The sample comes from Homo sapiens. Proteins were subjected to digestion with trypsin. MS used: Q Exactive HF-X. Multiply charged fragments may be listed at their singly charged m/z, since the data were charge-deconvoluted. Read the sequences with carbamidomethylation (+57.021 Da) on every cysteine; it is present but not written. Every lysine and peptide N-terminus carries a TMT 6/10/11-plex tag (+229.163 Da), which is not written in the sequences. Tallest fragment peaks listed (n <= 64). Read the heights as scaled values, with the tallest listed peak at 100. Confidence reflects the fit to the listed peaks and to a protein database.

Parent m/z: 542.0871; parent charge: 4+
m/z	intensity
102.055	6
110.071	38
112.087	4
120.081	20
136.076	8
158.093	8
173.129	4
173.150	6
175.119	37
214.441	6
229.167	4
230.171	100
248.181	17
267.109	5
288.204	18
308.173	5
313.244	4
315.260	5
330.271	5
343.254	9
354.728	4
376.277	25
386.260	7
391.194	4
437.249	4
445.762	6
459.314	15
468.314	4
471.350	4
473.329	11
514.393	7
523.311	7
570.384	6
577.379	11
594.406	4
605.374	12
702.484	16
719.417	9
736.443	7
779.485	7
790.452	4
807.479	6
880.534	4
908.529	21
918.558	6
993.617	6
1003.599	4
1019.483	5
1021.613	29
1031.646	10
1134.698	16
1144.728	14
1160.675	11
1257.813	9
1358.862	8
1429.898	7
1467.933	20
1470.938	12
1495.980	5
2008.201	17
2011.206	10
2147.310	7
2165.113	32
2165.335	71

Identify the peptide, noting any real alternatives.
1) RVHNATLILSEGLKR	99%

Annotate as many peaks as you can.
175.119 (y1); 702.484 (y4); 918.558 (y6); 1031.646 (y7); 1144.728 (y8); 1257.813 (y9); 1358.862 (y10); 1429.898 (y11); 736.443 (b4); 807.479 (b5); 908.529 (b6); 1021.613 (b7); 1134.698 (b8); 158.093 (y1-NH3); 468.314 (b2-NH3); 605.374 (b3-NH3); 719.417 (b4-NH3); 790.452 (b5-NH3); 445.762 (b6-H2O 2+); 1003.599 (b7-H2O); 594.406 (a3); 779.485 (a5); 880.534 (a6); 993.617 (a7); 2165.335 (p); 102.055 (immonium E); 110.071 (immonium H); 112.087 (immonium R-NH3); 230.171 (intact tag)